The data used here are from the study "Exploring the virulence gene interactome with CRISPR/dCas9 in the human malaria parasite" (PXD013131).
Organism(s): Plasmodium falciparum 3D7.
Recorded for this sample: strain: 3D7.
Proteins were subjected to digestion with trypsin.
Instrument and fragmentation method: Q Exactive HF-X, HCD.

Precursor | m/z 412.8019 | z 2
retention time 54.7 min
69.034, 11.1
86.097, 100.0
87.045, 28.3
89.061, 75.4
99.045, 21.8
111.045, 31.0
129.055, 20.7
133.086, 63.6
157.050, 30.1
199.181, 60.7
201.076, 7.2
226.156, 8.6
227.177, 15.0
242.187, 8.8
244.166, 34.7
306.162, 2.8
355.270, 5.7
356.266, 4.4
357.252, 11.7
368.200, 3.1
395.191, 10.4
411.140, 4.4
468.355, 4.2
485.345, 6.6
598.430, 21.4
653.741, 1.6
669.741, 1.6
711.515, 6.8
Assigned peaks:
| m/z | ion |
|---|---|
| 244.17 | y2 |
| 357.25 | y3 |
| 711.52 | y6 |
| 356.27 | y6++ |
| 242.19 | b2 |
| 355.27 | b3 |
| 468.36 | b4 |
| 226.16 | y2-H2O |
| 86.10 | imm L/I |
Top candidate: LKILIPK - highly likely
Modified residues: none | Chemical formula: C41H77N9O8 | Monoisotopic mass: 823.5895 Da | Backbone bonds with an ion: 5 of 6 | Organism: Plasmodium falciparum | Measured neutral mass: 823.589 Da | Order not shown by the fragments: P6-K7